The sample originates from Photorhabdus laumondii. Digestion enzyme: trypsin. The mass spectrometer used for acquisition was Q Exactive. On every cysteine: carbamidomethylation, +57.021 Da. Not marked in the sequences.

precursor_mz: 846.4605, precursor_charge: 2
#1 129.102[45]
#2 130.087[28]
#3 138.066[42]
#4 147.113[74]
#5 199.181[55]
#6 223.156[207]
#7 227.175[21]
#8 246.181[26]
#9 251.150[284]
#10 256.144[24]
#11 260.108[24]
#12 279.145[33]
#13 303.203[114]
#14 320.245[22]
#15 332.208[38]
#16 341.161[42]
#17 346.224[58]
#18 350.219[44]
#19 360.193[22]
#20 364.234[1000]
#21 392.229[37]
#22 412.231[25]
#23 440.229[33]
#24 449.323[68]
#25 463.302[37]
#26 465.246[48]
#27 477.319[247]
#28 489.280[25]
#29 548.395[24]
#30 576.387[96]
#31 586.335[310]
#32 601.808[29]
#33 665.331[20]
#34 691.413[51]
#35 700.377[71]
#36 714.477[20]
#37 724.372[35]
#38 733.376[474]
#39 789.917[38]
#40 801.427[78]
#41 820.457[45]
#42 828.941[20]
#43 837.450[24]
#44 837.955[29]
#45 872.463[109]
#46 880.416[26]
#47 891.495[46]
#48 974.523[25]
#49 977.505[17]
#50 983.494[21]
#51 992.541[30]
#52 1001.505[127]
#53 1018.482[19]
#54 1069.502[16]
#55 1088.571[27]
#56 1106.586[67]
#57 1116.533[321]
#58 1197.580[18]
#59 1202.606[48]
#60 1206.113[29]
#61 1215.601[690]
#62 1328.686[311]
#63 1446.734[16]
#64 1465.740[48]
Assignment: LLHIVDEATNPWGVK - 0.99
Monoisotopic mass: 1690.9043 Da
Precursor mass error: +1.3 ppm
Cleavages seen: 14 of 14
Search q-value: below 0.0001
Protein match: Protein QmcA (GPY51_11310, A0A6L9JKT9)
Species: Photorhabdus laumondii
Measured neutral mass: 1690.906 Da
Order not shown by the fragments: none
Fragment ions:
  147.113 y1
  246.181 y2
  303.203 y3
  489.280 y4
  586.335 y5
  700.377 y6
  801.427 y7
  872.463 y8
  1001.505 y9
  1116.533 y10
  1215.601 y11
  1328.686 y12
  1465.740 y13
  733.376 y13^2
  789.917 y14^2
  227.175 b2
  364.234 b3
  477.319 b4
  576.387 b5
  691.413 b6
  820.457 b7
  891.495 b8
  992.541 b9
  1106.586 b10
  1446.734 b13
  129.102 y1-18
  130.087 y1-17
  983.494 y9-18
  1197.580 y11-18
  724.372 y13-18^2
  346.224 b3-18
  974.523 b9-18
  1088.571 b10-18
  199.181 a2
  449.323 a4
  548.395 a5
  837.450 prec-18^2
  223.156 int. LH-28
  251.150 int. LH
  341.161 int. PWG
  350.219 int. HIV
  440.229 int. PWGV
  463.302 int. LHIV
  465.246 int. HIVD
  837.955 prec-18^2 isotope